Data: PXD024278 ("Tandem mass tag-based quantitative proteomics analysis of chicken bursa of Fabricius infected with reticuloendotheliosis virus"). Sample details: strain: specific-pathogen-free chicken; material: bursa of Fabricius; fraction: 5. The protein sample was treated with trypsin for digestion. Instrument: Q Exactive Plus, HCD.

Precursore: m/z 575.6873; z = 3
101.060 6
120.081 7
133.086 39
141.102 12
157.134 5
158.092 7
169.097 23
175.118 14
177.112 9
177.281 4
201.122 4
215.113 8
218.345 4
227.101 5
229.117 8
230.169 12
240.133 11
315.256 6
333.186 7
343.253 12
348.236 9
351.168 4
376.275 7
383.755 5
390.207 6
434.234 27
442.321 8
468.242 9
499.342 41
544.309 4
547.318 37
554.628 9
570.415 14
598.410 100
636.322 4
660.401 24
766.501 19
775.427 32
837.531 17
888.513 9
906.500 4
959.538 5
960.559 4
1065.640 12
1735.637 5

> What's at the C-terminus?
Arginine (R)

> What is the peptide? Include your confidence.
1) [+229.1629]-LVGVPAALDIITTGR, 99%

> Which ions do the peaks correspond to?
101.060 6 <?>
120.081 7 <?>
133.086 39 <?>
141.102 12 <int. PA-CO>
157.134 5 <?>
158.092 7 <y1-NH3>
169.097 23 <int. PA>
175.118 14 <y1>
177.112 9 <?>
177.281 4 <?>
201.122 4 <int. LD-CO>
215.113 8 <y2-NH3>
218.345 4 <?>
227.101 5 <?>
229.117 8 <int. LD>
230.169 12 <tag ion>
240.133 11 <int. PAA>
315.256 6 <a1>
333.186 7 <y3>
343.253 12 <b1>
348.236 9 <?>
351.168 4 <?>
376.275 7 <?>
383.755 5 <?>
390.207 6 <?>
434.234 27 <y4>
442.321 8 <b2>
468.242 9 <int. PAALD>
499.342 41 <b3>
544.309 4 <?>
547.318 37 <y5>
554.628 9 <?>
570.415 14 <a4>
598.410 100 <b4>
636.322 4 <?>
660.401 24 <y6>
766.501 19 <b6>
775.427 32 <y7>
837.531 17 <b7>
888.513 9 <y8>
906.500 4 <?>
959.538 5 <?>
960.559 4 <?>
1065.640 12 <b9>
1735.637 5 <?>

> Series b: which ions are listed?
b1, b2, b3, b4, b6, b7 and b9.

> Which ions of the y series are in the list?
y1, y3, y4, y5, y6, y7 and y8.